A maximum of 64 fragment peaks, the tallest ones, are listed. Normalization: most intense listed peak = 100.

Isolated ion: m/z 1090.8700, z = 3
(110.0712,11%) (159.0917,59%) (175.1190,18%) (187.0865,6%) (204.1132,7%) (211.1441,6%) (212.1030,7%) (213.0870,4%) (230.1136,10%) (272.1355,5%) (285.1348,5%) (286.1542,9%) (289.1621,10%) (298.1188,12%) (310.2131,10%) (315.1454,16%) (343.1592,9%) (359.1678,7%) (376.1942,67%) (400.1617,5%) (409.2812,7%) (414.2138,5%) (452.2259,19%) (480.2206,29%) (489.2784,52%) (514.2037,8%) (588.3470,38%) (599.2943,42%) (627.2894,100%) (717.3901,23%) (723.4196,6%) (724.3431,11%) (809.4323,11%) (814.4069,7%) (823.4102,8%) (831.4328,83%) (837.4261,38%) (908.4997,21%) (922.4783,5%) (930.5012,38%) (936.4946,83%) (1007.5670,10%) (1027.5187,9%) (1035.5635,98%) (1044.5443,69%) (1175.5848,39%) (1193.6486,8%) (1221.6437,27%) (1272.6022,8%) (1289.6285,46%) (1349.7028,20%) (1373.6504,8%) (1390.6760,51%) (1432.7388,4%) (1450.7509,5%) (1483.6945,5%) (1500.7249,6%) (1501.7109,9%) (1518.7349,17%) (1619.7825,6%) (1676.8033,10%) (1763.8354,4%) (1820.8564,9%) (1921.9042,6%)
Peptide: LNDHFPLVVWQTGSGTQTNMNVNEVISNR, probability 0.99
PTMs: none
Molecular formula: C141H220N42O46S
Monoisotopic mass: 3269.5888 Da
Mass error: -0.2 ppm
Share of listed intensity explained: 97%
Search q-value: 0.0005
Protein's organism: Rattus norvegicus
Neutral mass: 3269.588 Da
Order taken from the database: L1-D3
Labelled peaks: 110.0712 H immonium | 159.0917 W immonium | 175.1190 y1 | 211.1441 int(PL) | 212.1030 int(QT-H2O) | 230.1136 int(QT) | 272.1355 y2-NH3 | 285.1348 int(HF) | 286.1542 int(VW) | 289.1621 y2 | 310.2131 int(PLV) | 315.1454 int(WQ) | 343.1592 b3 | 359.1678 y3-NH3 | 376.1942 y3 | 400.1617 int(DHF) | 409.2812 int(PLVV) | 414.2138 int(VWQ) | 452.2259 a4 | 480.2206 b4 | 489.2784 y4 | 514.2037 int(NDHF) | 588.3470 y5 | 599.2943 a5 | 627.2894 b5 | 717.3901 y6 | 723.4196 int(PLVVWQ) | 724.3431 b6 | 809.4323 a7 | 814.4069 y7-NH3 | 831.4328 y7 | 837.4261 b7 | 908.4997 a8 | 930.5012 y8 | 936.4946 b8 | 1007.5670 a9 | 1027.5187 y9-NH3 | 1035.5635 b9 | 1044.5443 y9 | 1175.5848 y10 | 1193.6486 a10 | 1221.6437 b10 | 1272.6022 y11-NH3 | 1289.6285 y11 | 1349.7028 b11 | 1373.6504 y12-NH3 | 1390.6760 y12 | 1432.7388 b12-H2O | 1450.7509 b12 | 1500.7249 y13-H2O | 1501.7109 y13-NH3 | 1518.7349 y13 | 1619.7825 y14 | 1676.8033 y15 | 1763.8354 y16 | 1820.8564 y17 | 1921.9042 y18

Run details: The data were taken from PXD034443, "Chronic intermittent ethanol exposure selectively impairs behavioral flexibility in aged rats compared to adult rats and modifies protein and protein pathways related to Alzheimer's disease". Species of origin: Rattus norvegicus. Sample details: material: hippocampus; time: young adult (8 weeks old at start); tmt mix: ethanol gavage and water gavage rats; fraction: 2. Proteins were proteolysed with trypsin. Source instrument: Q Exactive HF.